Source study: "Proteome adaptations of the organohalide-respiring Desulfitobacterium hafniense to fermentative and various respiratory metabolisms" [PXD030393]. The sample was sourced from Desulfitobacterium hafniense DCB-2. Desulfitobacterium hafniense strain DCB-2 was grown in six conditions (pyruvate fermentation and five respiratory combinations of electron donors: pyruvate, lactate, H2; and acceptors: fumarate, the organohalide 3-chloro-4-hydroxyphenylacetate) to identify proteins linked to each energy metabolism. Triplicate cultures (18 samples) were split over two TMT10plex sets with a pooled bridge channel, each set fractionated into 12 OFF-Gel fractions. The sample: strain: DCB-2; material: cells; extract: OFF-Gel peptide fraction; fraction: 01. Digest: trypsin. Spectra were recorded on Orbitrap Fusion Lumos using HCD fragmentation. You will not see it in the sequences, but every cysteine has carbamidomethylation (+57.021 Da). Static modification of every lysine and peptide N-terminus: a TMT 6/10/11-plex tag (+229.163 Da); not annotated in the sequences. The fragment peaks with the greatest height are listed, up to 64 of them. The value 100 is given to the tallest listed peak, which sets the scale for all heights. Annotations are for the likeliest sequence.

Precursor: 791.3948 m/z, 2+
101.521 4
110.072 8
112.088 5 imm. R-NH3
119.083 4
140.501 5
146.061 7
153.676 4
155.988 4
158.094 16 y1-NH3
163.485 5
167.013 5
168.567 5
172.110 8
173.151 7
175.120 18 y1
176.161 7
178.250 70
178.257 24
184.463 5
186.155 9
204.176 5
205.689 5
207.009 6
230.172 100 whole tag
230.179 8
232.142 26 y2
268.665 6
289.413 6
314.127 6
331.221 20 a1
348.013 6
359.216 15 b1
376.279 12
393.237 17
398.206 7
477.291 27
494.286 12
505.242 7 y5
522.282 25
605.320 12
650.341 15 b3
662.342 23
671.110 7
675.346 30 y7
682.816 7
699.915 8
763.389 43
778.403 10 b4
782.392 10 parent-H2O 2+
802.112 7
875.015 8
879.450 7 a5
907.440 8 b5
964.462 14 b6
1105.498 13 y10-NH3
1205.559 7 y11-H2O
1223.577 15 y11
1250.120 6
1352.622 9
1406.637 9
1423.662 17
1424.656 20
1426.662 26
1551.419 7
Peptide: ETW(+3.99)QEGLGSEGR
Match probability: 90%
Mods: oxidation to kynurenine on W3; Calculated monoisotopic mass: 1580.7634 Da; Protein match: FAD dependent oxidoreductase (Dhaf_3145, B8G1B5); Position in protein: 669-680; Taxon: Desulfitobacterium hafniense; Neutral mass: 1580.775 Da; Order not shown by the fragments: T2-W3, G8-E10